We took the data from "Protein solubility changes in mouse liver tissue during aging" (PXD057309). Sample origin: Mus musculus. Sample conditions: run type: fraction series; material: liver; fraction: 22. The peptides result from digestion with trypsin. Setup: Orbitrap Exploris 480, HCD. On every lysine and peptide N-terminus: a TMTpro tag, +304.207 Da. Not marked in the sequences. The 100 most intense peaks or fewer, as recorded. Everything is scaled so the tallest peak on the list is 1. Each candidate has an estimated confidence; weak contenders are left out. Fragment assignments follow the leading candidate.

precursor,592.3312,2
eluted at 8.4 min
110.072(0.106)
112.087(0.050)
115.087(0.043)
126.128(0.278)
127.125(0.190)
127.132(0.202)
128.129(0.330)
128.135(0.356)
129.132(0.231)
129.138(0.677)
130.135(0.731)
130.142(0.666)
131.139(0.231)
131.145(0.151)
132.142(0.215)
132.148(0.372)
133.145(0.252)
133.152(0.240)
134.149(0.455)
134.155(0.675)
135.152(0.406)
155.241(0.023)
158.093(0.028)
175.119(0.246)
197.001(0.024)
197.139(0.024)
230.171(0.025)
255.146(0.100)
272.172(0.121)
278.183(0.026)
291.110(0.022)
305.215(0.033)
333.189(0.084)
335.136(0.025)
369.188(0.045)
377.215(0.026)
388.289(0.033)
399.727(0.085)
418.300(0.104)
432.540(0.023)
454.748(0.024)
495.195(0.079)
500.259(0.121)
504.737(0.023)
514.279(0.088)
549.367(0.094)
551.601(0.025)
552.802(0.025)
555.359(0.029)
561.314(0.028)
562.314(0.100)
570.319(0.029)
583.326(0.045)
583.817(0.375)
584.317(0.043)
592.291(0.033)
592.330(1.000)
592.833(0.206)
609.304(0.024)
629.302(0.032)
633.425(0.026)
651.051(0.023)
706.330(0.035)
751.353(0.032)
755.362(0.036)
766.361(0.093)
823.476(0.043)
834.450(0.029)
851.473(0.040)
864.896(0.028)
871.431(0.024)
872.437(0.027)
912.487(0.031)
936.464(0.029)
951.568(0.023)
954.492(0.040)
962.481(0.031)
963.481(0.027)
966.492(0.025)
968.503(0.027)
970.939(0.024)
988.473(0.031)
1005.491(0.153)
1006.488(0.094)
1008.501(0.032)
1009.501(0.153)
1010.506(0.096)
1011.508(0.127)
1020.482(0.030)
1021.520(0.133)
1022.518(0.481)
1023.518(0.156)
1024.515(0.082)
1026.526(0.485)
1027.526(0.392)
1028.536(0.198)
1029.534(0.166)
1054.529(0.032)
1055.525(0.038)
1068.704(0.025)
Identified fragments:
y1 175.12
y2 272.17
y4 500.26
y5 629.30
y6 766.36
b1 418.30
b2 555.36
b4++ 399.73
b5 912.49
y1-NH3 158.09
y2-NH3 255.15
y3-NH3 369.19
precursor-H2O++ 583.33
precursor-NH3++ 583.82
precursor++ 592.33
HENN internal 495.20
imm H 110.07
imm R-NH3 112.09
whole tag 305.22
reporter 126.13
reporter 127.13
reporter 127.13
reporter 128.13
reporter 128.14
reporter 129.13
reporter 129.14
reporter 130.14
reporter 130.14
reporter 131.14
reporter 131.15
reporter 132.14
reporter 132.15
reporter 133.15
reporter 133.15
reporter 134.15
reporter 134.16
reporter 135.15
precursor-NH3++ M+1 584.32
precursor++ M+1 592.83
Ranked matches:
1) LHENNPR | 0.99
PTMs: only the fixed ones | Chemical formula: C44[13C]7H83N15[15N]2O15 | Calculated monoisotopic mass: 1182.6430 Da | Precursor error: +4.1 ppm | Measured neutral mass: 1182.648 Da | Order not fixed by the main ion series: none